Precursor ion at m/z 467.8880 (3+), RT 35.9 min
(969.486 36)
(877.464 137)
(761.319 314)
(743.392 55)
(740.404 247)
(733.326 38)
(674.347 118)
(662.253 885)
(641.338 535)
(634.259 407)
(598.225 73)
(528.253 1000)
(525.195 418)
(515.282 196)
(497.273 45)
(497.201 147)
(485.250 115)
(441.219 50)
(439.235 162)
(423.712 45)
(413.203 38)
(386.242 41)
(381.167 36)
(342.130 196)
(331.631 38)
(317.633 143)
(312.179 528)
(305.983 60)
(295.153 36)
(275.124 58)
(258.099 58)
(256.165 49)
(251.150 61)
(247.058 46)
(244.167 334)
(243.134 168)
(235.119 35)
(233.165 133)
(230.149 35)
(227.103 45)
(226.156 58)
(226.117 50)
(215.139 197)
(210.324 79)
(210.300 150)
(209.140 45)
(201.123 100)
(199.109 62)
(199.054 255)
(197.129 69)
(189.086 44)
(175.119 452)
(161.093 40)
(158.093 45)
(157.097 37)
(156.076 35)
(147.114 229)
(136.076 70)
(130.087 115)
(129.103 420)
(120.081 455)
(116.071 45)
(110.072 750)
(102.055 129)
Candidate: C[+39.9949]MLHHVISEHR, probability 70% / anything else, probability 30%
Measured neutral mass: 1400.642 Da
Fragment assignments: 528.25 (y4) | 662.25 (b5) | 110.07 (immonium H) | 641.34 (y5) | 312.18 (y2) | 175.12 (y1) | 525.20 (b4) | 634.26 (a5) | 761.32 (b6) | 740.40 (y6) | 439.24 (y7(2+)) | 497.20 (a4) | 877.46 (y7) | 102.06 (immonium E) | 201.12 (IS internal) | 251.15 (LH internal) | 275.12 (HH internal) | 441.22 (y3) | 247.06 (a2) | 158.09 (y1-17) | 331.63 (b5(2+)) | 733.33 (a6) | 381.17 (b6(2+)) | 295.15 (y2-17)

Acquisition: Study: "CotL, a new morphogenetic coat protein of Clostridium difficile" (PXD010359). The sample was obtained from Clostridioides difficile 630. Experimental condition: strain: 630; material: spores; extract: total spore proteins, urea 8 M. The peptides result from digestion with trypsin. The instrument was Q Exactive HF, and the fragmentation method was HCD.